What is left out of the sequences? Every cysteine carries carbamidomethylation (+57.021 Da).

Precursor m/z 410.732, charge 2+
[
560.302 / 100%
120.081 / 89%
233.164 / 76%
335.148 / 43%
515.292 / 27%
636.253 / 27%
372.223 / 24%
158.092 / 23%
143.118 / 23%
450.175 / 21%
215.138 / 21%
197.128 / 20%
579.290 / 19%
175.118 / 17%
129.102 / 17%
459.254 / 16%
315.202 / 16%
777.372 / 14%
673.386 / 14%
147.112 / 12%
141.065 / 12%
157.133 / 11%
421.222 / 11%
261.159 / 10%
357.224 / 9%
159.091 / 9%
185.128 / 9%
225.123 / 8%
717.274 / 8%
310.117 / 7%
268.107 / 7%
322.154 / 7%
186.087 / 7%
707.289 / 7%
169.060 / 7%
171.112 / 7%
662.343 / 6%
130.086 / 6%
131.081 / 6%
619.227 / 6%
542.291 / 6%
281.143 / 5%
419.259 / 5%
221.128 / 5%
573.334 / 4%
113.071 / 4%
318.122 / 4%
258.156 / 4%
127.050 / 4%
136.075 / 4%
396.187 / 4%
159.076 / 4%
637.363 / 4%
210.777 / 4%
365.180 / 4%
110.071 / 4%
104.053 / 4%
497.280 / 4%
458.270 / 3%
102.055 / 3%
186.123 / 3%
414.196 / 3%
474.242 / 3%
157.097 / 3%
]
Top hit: FITSGPAK (99%)
Mods: none
Chemical formula: C38H61N9O11
Monoisotopic mass: 819.4491 Da
Cleavages seen: 6 of 7
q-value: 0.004
Protein match: Carboxypeptidase Q (LOC116289924, A0A6P8H8F7)
Protein positions: 58-65
Fragment matches:
120.081 → imm. F
129.102 → y1-H2O
130.086 → y1-NH3
147.112 → y1
197.128 → internal IT-H2O
215.138 → internal IT
221.128 → y5-H2O^2
233.164 → a2
261.159 → b2
315.202 → y3
372.223 → y4
459.254 → y5
542.291 → y6-H2O
560.302 → y6
673.386 → y7

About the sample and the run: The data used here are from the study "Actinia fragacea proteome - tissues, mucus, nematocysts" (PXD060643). The sample material stems from Actinia fragacea. Conditions of this sample: extract: SDT buffer protein extract, trypsin digest. Digestion enzyme: trypsin. Instrument of acquisition: Q Exactive HF.